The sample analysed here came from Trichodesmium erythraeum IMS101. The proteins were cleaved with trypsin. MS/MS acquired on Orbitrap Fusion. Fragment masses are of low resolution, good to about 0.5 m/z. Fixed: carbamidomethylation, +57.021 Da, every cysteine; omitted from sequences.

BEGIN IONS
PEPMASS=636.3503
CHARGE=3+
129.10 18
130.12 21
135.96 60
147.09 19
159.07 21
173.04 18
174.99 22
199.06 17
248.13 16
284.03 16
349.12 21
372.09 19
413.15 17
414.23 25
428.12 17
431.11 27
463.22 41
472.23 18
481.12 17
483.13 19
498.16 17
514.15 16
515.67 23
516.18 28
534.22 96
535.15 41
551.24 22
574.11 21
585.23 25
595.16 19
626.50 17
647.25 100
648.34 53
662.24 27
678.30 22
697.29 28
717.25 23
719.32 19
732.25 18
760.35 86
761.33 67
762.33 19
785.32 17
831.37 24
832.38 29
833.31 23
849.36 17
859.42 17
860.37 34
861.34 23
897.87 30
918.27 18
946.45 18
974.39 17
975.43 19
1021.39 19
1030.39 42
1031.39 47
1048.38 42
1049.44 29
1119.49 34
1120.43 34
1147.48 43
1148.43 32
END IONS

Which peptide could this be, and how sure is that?
ISGRPWYTSVIIANTTK (99%)

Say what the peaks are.
  647.25 y6
  534.22 y5
  760.35 y7
  135.96 imm(Y)
  648.34 y6 isotope
  1147.48 b10
  1048.38 b9
  1030.39 b9-H2O
  535.15 y5 isotope
  463.22 y4
  860.37 b7
  1148.43 b10 isotope
  897.87 y16++
  1049.44 b9 isotope
  832.38 a7
  697.29 b6
  414.23 b4
  861.34 b7 isotope
  678.30 b12-H2O++
  174.99 y3++
  349.12 y3
  159.07 imm(W)
  574.11 b10++
  147.09 y1
  173.04 a2
  946.45 y9
  472.23 b8-H2O++
  481.12 b8++
  859.42 y8
  248.13 y2

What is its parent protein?
Phosphonate ABC transporter, periplasmic phosphonate-binding protein (Tery_4153, Q10X64), residues 138 to 154.

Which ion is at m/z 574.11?
The peak at m/z 574.11 belongs to b10++, i.e. the first 10 residues (ISGRPWYTSV), charge 2+.

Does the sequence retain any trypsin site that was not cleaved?
It has none.

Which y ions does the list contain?
y1, y2, y3, y4, y5, y6, y7, y8, y9 and y16.